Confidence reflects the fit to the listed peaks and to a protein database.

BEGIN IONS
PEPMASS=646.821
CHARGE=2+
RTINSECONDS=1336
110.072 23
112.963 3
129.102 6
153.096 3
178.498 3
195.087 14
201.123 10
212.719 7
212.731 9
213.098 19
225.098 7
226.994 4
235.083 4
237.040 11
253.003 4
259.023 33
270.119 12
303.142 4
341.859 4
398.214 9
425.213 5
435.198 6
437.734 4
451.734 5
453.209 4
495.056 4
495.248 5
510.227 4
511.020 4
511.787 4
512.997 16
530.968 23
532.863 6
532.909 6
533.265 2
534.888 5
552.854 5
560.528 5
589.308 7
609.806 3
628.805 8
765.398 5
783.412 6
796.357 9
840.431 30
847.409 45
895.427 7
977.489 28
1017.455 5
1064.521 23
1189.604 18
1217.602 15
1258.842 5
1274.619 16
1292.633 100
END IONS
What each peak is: 213.098 y2 | 270.119 y3 | 398.214 y4 | 783.412 y8 | 840.431 y9 | 977.489 y10 | 1064.521 y11 | 589.308 y12 2+ | 453.209 b4 | 510.227 b5 | 796.357 b8 | 895.427 b9 | 1217.602 b12 | 195.087 y2-H2O | 765.398 y8-H2O | 435.198 b4-H2O | 201.123 a2 | 425.213 a4 | 1189.604 a12 | 1292.633 precursor | 110.072 imm H
Hits: {"DLSHGSAQVKGHG": "near certain"}
Modified residues: none
Molecular formula: C53H85N19O19
Theoretical neutral mass: 1291.6269 Da
Backbone bonds with an ion: 10 of 12
Residues whose order the peaks leave open: S6-Q8

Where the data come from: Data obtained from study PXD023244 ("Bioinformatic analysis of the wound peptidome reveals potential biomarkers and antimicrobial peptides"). Sample species: Homo sapiens. The study characterizes the low molecular weight peptidome of human wound fluids (sterile acute drainage fluid after mastectomy, and dressing fluid from non-infected and infected facial skin graft wounds) to find biomarkers and antimicrobial peptides. Recorded for this sample: material: wound fluid; method: Q Exactive HF-X, label free, data-dependent acquisition. The peptides were measured without protease digestion.